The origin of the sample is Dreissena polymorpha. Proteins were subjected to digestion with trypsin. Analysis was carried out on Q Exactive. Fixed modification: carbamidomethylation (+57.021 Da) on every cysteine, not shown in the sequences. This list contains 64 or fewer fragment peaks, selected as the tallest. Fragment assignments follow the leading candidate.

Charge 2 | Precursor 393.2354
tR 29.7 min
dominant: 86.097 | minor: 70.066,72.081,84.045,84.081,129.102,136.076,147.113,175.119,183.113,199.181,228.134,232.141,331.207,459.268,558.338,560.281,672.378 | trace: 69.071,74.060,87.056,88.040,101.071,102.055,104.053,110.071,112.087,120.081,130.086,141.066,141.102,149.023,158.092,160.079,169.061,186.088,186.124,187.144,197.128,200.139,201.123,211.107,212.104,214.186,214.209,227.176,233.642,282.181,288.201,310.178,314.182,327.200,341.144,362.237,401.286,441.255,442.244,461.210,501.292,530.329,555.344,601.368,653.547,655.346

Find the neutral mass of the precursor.
Neutral mass = 2 × (m/z − 1.00728) = 784.456 Da.

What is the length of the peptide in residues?
Peptide length = 7 residues.

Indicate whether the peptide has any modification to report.
No, nothing to report.

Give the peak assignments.
72.081 -> V immonium | 84.045 -> Q-NH3 immonium | 86.097 -> L/I immonium | 87.056 -> N immonium | 101.071 -> Q immonium | 112.087 -> R-NH3 immonium | 158.092 -> y1-NH3 | 175.119 -> y1 | 200.139 -> a2 | 211.107 -> b2-NH3 | 228.134 -> b2 | 232.141 -> y2 | 310.178 -> b3-NH3 | 314.182 -> y3-NH3 | 327.200 -> b3 | 331.207 -> y3 | 441.255 -> y4-H2O | 442.244 -> y4-NH3 | 459.268 -> y4 | 558.338 -> y5 | 655.346 -> y6-NH3 | 672.378 -> y6

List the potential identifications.
INVQVGR (99%)

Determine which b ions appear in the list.
b2 and b3.

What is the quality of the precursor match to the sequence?
Calc. m/z 393.2350, error +0.9 ppm.

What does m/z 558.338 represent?
The peak at m/z 558.338 is assigned to y5, which represents the last 5 residues (VQVGR), charge 1+.

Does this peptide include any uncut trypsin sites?
None were missed.